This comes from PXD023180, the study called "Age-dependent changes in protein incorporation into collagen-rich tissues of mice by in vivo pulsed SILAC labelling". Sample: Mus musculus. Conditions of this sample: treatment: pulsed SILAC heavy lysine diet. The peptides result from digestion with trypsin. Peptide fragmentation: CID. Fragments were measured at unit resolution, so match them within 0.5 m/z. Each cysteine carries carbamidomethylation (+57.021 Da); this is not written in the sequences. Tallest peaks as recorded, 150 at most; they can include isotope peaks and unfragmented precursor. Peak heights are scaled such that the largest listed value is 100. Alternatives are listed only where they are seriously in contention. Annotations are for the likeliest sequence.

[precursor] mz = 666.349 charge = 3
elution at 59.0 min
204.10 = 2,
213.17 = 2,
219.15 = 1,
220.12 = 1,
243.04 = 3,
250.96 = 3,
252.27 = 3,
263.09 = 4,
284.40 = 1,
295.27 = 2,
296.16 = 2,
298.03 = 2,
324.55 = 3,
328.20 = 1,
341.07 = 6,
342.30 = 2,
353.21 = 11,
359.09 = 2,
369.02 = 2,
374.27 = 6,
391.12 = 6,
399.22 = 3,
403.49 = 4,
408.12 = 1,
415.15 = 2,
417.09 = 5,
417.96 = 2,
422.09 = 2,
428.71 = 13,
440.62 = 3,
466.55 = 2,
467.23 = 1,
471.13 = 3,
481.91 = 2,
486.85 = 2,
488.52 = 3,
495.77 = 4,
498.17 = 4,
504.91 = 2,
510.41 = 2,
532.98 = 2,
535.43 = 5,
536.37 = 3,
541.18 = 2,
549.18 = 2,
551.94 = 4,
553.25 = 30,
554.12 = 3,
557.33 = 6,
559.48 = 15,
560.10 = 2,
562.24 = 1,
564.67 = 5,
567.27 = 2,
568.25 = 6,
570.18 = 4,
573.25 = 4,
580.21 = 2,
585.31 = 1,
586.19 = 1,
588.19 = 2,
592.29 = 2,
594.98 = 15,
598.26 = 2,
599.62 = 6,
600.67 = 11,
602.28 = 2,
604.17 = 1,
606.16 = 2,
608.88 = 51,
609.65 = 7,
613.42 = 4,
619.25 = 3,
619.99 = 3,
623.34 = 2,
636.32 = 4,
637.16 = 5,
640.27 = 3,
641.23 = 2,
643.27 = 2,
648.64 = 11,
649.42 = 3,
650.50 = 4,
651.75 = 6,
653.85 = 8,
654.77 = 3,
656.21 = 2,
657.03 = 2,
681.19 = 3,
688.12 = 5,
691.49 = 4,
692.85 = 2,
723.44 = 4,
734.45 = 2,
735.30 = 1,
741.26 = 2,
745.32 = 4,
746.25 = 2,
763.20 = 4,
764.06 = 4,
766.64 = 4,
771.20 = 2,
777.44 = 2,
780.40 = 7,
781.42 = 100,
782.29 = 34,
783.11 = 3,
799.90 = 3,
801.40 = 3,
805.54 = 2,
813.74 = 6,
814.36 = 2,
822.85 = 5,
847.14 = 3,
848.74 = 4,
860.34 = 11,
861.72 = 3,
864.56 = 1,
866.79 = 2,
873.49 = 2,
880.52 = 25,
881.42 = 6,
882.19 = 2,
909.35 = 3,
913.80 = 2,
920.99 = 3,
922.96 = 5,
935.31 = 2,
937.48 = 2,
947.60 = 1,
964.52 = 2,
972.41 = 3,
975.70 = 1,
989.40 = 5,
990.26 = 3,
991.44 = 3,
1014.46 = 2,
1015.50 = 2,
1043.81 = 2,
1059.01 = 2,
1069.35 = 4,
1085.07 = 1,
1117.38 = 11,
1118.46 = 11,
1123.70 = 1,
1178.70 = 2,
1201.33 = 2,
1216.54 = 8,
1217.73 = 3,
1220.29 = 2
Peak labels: 353.21 = y(3), 553.25 = y(5), 554.12 = y(5) isotope, 559.48 = b(9)^2+, 580.21 = b(5)-H2O, 598.26 = b(5), 608.88 = b(10)^2+, 745.32 = b(6), 746.25 = b(6) isotope, 781.42 = y(7), 782.29 = y(7) isotope, 860.34 = b(7), 880.52 = y(8), 881.42 = y(8) isotope, 989.40 = b(8), 990.26 = b(8) isotope, 1117.38 = b(9), 1216.54 = b(10), 1217.73 = b(10) isotope
Likeliest peptide: FVDHVFDEQVIDSLTVK[Label:13C(6)] (prob. 0.99)
Modifications: a heavy SILAC label on K17 | Formula: C85[13C]6H139N21O29 | Intensity explained: 44% | Bond coverage: 8 of 16 | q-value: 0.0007 | Source protein: Dolichyl-diphosphooligosaccharide--protein glycosyltransferase subunit 1 (Rpn1, Q91YQ5) | Protein positions: 356-372 | Species: Mus musculus | Stretches of unproven order: F1-V5, I11-D12, S13-L14, T15-K17